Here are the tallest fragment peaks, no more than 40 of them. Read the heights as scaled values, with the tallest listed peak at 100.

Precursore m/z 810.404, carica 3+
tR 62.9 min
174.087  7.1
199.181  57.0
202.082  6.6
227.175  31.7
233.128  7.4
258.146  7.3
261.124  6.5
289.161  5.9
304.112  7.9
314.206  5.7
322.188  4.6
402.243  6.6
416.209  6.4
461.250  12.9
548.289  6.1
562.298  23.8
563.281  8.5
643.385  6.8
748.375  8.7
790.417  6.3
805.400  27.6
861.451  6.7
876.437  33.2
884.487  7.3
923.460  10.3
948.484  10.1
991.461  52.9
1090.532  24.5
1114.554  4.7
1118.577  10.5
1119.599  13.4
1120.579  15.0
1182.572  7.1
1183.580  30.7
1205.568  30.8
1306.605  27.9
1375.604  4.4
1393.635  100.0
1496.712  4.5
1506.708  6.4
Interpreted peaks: 289.161 is y2 +NR; 402.243 is y3 +L; 643.385 is y5 +QL; 790.417 is y6 +M[+15.9949]; 861.451 is y7 +A; 948.484 is y8 +S; 1496.712 is y14; 1114.554 is y21(2+); 202.082 is b2 +NS; 1205.568 is b13; 884.487 is y8-CH4SO; 174.087 is a2
Putative IDs: {"NSPLAVDHVAGGSFESAM[+15.9949]QLLNR": "good"}
Chemical formula: C103H165N31O35S; Cleavages seen: 9 of 22; Species: Sordaria macrospora; Observed mass: 2428.190 Da; Order not fixed by the main ion series: N1-S2, P3-V9, A10-S13, F14-E15, Q19-L20, N22-R23
Probably mixed in: ILSTDVDAGWTWQK (2+, m/z 810.41): 227.175 is b2; 314.206 is b3; 461.250 is y3; 562.298 is y4; 748.375 is y5; 805.400 is y6; 876.437 is y7; 991.461 is y8; 1090.532 is y9; 1306.605 is y11; 1393.635 is y12; 1506.708 is y13

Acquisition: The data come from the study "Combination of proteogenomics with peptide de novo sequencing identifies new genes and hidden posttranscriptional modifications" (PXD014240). The sample analysed here came from Sordaria macrospora. Sample conditions: strain: R19027 (wild type); genotype: wild type; genome: PRJNA391581; material: mycelium; time: 7 days; medium: BMM liquid medium; method: trypsin digestion, pH 8. enzyme=trypsin.